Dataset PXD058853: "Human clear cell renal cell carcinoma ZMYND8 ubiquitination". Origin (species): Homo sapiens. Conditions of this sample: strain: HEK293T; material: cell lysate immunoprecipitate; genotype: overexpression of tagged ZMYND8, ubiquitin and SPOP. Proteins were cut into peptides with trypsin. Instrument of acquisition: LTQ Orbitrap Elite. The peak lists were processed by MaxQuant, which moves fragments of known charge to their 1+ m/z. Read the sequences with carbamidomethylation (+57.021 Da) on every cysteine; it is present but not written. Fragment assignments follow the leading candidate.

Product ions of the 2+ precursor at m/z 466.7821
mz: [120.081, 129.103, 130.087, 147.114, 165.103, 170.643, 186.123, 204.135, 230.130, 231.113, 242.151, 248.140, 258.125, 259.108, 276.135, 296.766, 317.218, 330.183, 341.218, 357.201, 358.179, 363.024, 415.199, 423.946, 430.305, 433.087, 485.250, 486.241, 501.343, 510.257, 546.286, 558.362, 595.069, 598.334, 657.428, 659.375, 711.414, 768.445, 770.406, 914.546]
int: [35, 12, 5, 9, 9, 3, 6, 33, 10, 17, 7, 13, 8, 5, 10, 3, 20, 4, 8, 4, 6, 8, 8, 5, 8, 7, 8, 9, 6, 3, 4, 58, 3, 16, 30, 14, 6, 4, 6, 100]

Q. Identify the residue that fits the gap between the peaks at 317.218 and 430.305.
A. The spacing of 113.087 matches leucine or isoleucine (L/I), whose residue mass is 113.084.

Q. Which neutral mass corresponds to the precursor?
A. The neutral mass is 931.550 Da, from (m/z − 1.00728) × 2.

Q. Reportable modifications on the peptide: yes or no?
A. No, none to report.

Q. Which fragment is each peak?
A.
mz,ion
120.081,Imm-F
129.103,y1-H2O
130.087,y1-NH3
147.114,y1
186.123,y2-H2O
204.135,y2
242.151,internal-GAI
248.140,a2
258.125,b2-H2O
259.108,b2-NH3
276.135,b2
317.218,y3
341.218,internal-VGAI
358.179,b3-NH3
415.199,b4-NH3
430.305,y4
485.250,b5-H2O
486.241,b5-NH3
501.343,y5
558.362,y6
598.334,b6-H2O
657.428,y7
711.414,b7-H2O
768.445,b8-H2O

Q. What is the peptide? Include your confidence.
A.
* QFVGAIIGK | confident, 99%

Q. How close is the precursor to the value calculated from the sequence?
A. Error +0.6 ppm vs. calculated m/z 466.7818.

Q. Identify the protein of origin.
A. Insulin-like growth factor 2 mRNA-binding protein 2 (IGF2BP2, Q9Y6M1), residues 203 to 211 (shared; other genes: 1).

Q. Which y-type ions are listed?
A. y1, y2, y3, y4, y5, y6 and y7.